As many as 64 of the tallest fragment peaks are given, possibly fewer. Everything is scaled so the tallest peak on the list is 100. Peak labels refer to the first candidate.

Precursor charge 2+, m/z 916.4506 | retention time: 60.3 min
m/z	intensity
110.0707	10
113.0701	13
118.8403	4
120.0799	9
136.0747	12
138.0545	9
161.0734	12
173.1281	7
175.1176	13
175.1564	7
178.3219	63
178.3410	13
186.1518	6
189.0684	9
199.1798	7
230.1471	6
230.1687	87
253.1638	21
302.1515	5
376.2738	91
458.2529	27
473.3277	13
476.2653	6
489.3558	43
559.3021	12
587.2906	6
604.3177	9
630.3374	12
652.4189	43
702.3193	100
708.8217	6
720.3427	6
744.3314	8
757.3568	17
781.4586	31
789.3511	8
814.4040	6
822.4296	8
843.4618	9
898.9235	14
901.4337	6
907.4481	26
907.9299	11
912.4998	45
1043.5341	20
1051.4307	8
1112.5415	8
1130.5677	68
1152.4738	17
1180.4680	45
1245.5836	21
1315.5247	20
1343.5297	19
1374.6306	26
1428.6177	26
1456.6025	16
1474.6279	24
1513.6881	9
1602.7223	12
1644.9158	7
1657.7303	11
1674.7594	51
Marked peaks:
mz,ion
376.27,y1
489.36,y2
652.42,y3
781.46,y4
912.50,y5
1043.53,y6
1130.57,y7
1245.58,y8
1374.63,y9
189.07,b2
302.15,b3
458.25,b4
587.29,b5
702.32,b6
789.35,b7
1051.43,b9
1180.47,b10
1343.53,b11
1456.60,b12
757.36,y10-NH3^2
161.07,a2
559.30,a5
1152.47,a10
1428.62,a12
907.45,precursor-H2O^2
907.93,precursor-NH3^2
136.07,imm(Y)
230.17,intact tag
Top candidate: GMLREDSMMEYLK[TMT6plex]
ID confidence: secure, 99%
Alternative assignments: none
Modified residues: a TMT 6/10/11-plex tag on K13 | Chemical formula: C75[13C]4H131N18[15N]O24S3 | Calculated monoisotopic mass: 1830.8881 Da | Mass error: -0.8 ppm | Explained intensity: 66% | Cleavages seen: 11 of 12 | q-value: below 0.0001 | Organism: Homo sapiens | Neutral mass: 1830.887 Da | Order not shown by the fragments: G1-M2

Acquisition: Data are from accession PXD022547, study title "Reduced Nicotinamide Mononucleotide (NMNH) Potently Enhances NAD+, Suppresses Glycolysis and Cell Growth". Source species: Homo sapiens. The sample: material: cultured cells. The peptides come from proteins digested with trypsin. The mass spectrometer used was Orbitrap Fusion Lumos, with HCD as the fragmentation method.